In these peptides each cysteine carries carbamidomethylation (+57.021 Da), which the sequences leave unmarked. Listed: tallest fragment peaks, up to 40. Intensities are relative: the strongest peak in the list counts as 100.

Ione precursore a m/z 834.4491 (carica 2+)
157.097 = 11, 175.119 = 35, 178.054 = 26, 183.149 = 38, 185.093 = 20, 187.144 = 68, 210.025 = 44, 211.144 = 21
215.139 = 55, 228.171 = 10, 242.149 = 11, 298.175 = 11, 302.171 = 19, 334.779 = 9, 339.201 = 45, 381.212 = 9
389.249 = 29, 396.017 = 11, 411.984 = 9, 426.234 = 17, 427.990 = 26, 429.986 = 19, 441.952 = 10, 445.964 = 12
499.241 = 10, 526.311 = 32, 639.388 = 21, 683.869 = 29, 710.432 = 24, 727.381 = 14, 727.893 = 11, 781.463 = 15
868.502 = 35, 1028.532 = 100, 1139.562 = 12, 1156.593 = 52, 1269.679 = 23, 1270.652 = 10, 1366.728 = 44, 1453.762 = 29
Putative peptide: TLSPLQCSAALHTLR
Est. probability: 99%
Modifications: only the fixed ones; Calculated monoisotopic mass: 1666.8825 Da; Error: +0.7 ppm; Explained intensity: 80%; Observed mass: 1666.884 Da; Order taken from the database: T1-L2, T13-L14
Marked peaks:
157.097  int SP-CO
175.119  y1
183.149  int PL-CO
185.093  int SP
187.144  a2
211.144  int PL
215.139  b2
242.149  int LQ
298.175  int LSP
302.171  b3
339.201  int PLQ
381.212  b4-H2O
389.249  y3
426.234  int SPLQ
526.311  y4
639.388  y5
683.869  y12^2
710.432  y6
727.381  y13^2
781.463  y7
868.502  y8
1028.532  y9
1139.562  y10-NH3
1156.593  y10
1269.679  y11
1366.728  y12
1453.762  y13

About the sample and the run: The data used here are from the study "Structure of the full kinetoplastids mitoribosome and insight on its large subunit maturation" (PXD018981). Organisms in this study: Leishmania tarentolae and Trypanosoma cruzi cruzi. The proteins had been digested by trypsin. Acquisition: HCD on Q Exactive.